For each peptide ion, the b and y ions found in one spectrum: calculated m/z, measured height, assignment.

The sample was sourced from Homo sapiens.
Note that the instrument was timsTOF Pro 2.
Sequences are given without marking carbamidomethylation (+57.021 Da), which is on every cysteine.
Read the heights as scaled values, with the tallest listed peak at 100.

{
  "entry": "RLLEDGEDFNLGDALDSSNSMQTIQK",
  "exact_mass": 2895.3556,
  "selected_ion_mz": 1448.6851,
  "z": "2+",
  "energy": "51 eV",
  "peaks": [[388.255,74,"y3"],[627.346,46,"b5"],[684.367,100,"b6"],[1123.541,16,"y10"],[1189.548,41,"b10"],[1238.568,69,"y11"]]
}

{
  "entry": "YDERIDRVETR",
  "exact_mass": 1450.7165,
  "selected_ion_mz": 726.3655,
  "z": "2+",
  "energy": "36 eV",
  "peaks": [[276.167,100,"y2"],[405.209,61,"y3"],[408.140,37,"b3"],[660.379,84,"y5"],[792.352,61,"b6"],[1176.564,29,"b9"]]
}

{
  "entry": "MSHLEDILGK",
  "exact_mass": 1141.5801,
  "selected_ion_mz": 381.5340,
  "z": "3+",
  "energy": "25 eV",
  "peaks": [[356.139,44,"b3"],[430.302,18,"y4"],[462.761,96,"y8²⁺"],[469.223,18,"b4"],[598.265,42,"b5"],[713.292,19,"b6"],[787.456,100,"y7"]]
}

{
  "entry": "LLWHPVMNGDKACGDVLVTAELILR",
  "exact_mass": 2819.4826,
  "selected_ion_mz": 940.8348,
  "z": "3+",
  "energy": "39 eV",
  "peaks": [[514.371,58,"y4"],[550.314,29,"b4"],[643.414,41,"y5"],[681.853,26,"b12²⁺"],[714.451,32,"y6"],[761.868,43,"b13²⁺"],[815.499,48,"y7"],[829.469,12,"y15²⁺"],[847.893,31,"b15²⁺"],[897.427,61,"b16²⁺"],[914.567,28,"y8"],[953.969,13,"b17²⁺"],[1003.503,25,"b18²⁺"],[1027.651,61,"y9"],[1038.035,51,"y19²⁺"],[1048.540,26,"b9"],[1054.027,46,"b19²⁺"],[1126.719,22,"y10"],[1136.095,100,"y21²⁺"],[1154.067,84,"b21²⁺"],[1163.567,22,"b10"],[1298.768,39,"y12"],[1354.207,11,"y24²⁺"],[1458.798,11,"y13"]]
}

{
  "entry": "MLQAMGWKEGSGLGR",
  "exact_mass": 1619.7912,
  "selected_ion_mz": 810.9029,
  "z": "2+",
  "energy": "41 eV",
  "peaks": [[345.224,15,"y3"],[373.190,100,"b3"],[444.228,34,"b4"],[489.278,32,"y5"],[546.299,62,"y6"],[575.268,74,"b5"],[632.289,90,"b6"],[803.437,34,"y8"],[1046.538,15,"y10"],[1177.578,63,"y11"],[1248.615,47,"y12"],[1376.674,18,"y13"]]
}

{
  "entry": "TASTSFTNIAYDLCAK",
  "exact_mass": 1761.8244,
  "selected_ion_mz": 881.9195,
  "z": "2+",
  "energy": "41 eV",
  "peaks": [[361.172,73,"b4"],[378.181,80,"y3"],[448.204,72,"b5"],[491.265,87,"y4"],[606.292,56,"y5"],[696.320,46,"b7"],[769.355,100,"y6"],[840.392,77,"y7"],[923.447,27,"b9"],[953.476,53,"y8"],[994.484,59,"b10"],[1067.519,51,"y9"],[1168.567,73,"y10"],[1315.635,24,"y11"],[1385.658,11,"b13"],[1402.667,11,"y12"],[1503.715,12,"y13"],[1661.784,11,"y15"]]
}